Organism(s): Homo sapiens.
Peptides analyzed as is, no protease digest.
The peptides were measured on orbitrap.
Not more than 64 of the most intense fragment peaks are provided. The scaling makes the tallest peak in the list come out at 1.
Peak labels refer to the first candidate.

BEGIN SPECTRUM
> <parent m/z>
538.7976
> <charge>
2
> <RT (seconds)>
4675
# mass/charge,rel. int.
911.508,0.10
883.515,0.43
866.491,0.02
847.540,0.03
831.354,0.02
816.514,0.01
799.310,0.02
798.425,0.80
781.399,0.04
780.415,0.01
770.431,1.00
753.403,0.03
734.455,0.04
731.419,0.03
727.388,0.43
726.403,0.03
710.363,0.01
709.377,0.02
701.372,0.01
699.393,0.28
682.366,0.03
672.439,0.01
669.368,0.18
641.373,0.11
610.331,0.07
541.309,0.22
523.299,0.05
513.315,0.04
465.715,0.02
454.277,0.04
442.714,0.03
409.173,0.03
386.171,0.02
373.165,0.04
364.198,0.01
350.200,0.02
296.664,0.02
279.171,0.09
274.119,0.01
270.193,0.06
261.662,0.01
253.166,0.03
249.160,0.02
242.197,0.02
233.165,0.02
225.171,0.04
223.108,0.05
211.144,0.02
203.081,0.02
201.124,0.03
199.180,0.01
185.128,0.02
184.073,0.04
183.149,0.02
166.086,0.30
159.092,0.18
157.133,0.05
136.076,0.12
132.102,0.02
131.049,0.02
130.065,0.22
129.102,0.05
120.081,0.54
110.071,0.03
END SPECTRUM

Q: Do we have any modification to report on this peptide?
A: None to report.

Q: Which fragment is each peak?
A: 166.086 -> y1, 279.171 -> y2, 270.193 -> b2, 454.277 -> b4, 541.309 -> b5, 727.388 -> b6, 364.198 -> b6^2, 798.425 -> b7, 911.508 -> b8, 253.166 -> b2-17, 523.299 -> b5-18, 709.377 -> b6-18, 780.415 -> b7-18, 781.399 -> b7-17, 242.197 -> a2, 513.315 -> a5, 699.393 -> a6, 770.431 -> a7, 883.515 -> a8, 157.133 -> AL-28 internal, 183.149 -> LP-28 internal, 185.128 -> AL internal, 211.144 -> LP internal, 274.119 -> SW internal, 120.081 -> F immonium, 159.092 -> W immonium

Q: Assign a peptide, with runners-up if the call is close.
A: RLPSSWALF
Confidence: 99%
Other candidates: n/a

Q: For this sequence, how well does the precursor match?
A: Theory gives m/z 538.7980; the error is then -0.8 ppm.

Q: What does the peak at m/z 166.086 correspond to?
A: At m/z 166.086 the ion is y1, which denotes the last residue (F), charge 1+.

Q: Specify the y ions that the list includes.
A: y1 and y2.

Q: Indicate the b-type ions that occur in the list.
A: b2, b4, b5, b6, b7 and b8.